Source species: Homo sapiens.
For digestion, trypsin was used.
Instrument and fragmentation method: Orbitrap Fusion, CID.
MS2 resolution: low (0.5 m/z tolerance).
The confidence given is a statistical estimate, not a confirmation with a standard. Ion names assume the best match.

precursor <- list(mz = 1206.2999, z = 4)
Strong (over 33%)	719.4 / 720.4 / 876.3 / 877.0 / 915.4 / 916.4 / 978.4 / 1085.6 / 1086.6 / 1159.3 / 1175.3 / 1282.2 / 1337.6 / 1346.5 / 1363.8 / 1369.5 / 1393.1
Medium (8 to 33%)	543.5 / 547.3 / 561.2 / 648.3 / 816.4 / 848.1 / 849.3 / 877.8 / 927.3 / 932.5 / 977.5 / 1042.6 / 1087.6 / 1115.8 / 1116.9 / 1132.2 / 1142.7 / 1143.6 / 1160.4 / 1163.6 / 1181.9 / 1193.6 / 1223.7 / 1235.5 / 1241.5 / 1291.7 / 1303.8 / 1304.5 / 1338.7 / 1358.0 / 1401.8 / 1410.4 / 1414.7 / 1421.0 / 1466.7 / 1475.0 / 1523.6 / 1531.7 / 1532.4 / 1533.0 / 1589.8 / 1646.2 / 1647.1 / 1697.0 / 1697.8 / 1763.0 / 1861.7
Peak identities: 547.3 y3+ +GNK[+229.1629], 849.3 y6+ +NST, 978.4 y7+ +E, 1337.6 y10+ +DED, 848.1 y11++ +K[+229.1629], 876.3 y12++ +G, 1115.8 y16++, 1159.3 y17++ +S, 1223.7 y18++ +E, 1531.7 y23++, 1646.2 y25++ +DL, 1175.3 y27+++ +MT, 561.2 b3+ +[+229.1629]-DSE, 719.4 b5+ +SA, 816.4 b6+ +P, 915.4 b7+ +V, 1085.6 b8+ +K[+42.0106], 543.5 b8++, 1142.7 b9+ +G, 1282.2 b31+++, 1414.7 b12-NH3+, 648.3 y4+ or b4+, 720.4 b5+ iso1, 916.4 b7+ iso1, 1086.6 b8+ iso1, 1143.6 b9+ iso1, 1338.7 y10+ iso1
First choice: [+229.1629]-DSESAPVK[+42.0106]GGTMTDLDEQEDESM[+15.9949]ETTGK[+229.1629]DEDENSTGNK[+229.1629] (0.80) / [+229.1629]-DSESAPVK[+42.0106]GGTM[+15.9949]TDLDEQEDESMETTGK[+229.1629]DEDENSTGNK[+229.1629] (0.20)
The doubt is over which residue is modified.
Organism: Homo sapiens